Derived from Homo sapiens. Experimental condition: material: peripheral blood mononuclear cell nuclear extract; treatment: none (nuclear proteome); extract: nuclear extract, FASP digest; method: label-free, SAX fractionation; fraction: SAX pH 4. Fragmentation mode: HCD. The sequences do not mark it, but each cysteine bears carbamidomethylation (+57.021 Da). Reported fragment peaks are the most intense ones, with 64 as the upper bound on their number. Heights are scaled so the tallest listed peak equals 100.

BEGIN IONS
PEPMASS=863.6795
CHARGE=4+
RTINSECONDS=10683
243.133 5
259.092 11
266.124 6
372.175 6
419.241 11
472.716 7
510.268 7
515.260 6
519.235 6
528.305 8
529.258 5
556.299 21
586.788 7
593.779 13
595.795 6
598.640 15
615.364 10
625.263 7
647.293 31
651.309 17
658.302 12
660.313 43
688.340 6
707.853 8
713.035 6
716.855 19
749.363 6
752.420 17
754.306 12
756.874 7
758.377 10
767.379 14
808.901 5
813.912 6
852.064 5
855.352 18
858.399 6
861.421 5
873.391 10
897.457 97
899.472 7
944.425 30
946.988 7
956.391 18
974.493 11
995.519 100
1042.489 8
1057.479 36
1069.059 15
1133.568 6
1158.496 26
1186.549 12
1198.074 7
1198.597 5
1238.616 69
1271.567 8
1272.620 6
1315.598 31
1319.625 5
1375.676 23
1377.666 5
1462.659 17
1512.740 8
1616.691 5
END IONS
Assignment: AYFHQPEAIEEFPVPALHHPVFQQESFTR
Match confidence: almost certain, 99%
Elemental formula: C162H227N41O44 | Error: +3.0 ppm | Cleavages seen: 15 of 28 | From protein: Methylated-DNA--protein-cysteine methyltransferase (MGMT, P16455) | Position in protein: 68-96 | Neutral mass: 3450.689 Da | Residues the ladder does not order: A1-H4, P6-E7, P15-L17, P20-V21, F22-E25, S26-R29
Peaks accounted for: y4 510.268; y8 1042.489; y10 1238.616; y11 1375.676; y11++ 688.340; y12 1512.740; y12++ 756.874; y15++ 897.457; y15+++ 598.640; y16++ 946.988; y17++ 995.519; y18++ 1069.059; y18+++ 713.035; y19++ 1133.568; b4 519.235; b5 647.293; b7 873.391; b8 944.425; b8++ 472.716; b9++ 529.258; b10 1186.549; b10++ 593.779; b11 1315.598; b11++ 658.302; b12 1462.659; y6-H2O 749.363; IE internal 243.133; EE internal 259.092; HQ internal 266.124; IEE internal 372.175; PALH internal 419.241; PALHH internal 556.299; PVPALH internal 615.364
Likely also present: EGLLHSSHISEELTTTTEMMMGR, 3+, precursor 864.07. Ions: y5 625.263; y6 754.306; y7 855.352; b8 861.421; y10 1158.496; b12 1319.625; y14 1616.691